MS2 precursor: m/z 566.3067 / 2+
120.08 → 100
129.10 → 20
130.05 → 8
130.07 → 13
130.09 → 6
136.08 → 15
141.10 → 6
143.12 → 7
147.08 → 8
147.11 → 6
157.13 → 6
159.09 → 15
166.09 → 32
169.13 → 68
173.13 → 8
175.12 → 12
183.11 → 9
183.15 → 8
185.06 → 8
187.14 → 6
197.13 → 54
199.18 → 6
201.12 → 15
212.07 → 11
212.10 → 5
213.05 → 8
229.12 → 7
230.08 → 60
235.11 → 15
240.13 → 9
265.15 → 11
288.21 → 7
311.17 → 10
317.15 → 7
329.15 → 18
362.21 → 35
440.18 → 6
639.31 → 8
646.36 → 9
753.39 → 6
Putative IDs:
1. DNVAGVTLPVF, 0.99
Chemical formula: C52H82N12O16 | Calculated monoisotopic mass: 1130.5972 Da | Error: +1.5 ppm | Backbone bonds with an ion: 5 of 10 | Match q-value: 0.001 | Protein match: V-type proton ATPase subunit D (Atp6v1d, P57746) | Neutral mass: 1130.599 Da | Specificity: one end was not made by the enzyme | Order not fixed by the main ion series: D1-N2, A4-L8
Annotation: F immonium 120.08; y1 166.09; int(PV-CO) 169.13; int(VT-CO) 173.13; int(VT-H2O) 183.11; int(PV) 197.13; int(VT) 201.12; b2-H2O 212.07; b2-NH3 213.05; b2 230.08; y2 265.15; b3 329.15; y3 362.21; b5-NH3 440.18; b7-H2O 639.31

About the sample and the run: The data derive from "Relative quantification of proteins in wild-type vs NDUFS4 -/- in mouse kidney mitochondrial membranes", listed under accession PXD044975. Species: Mus musculus. Sample details: material: kidney mitochondrial membranes; genotype: wild type; health: healthy; time: age 4-5 weeks. Digestion protease: trypsin. Peptides were fragmented with HCD and the spectra were recorded on Q Exactive HF.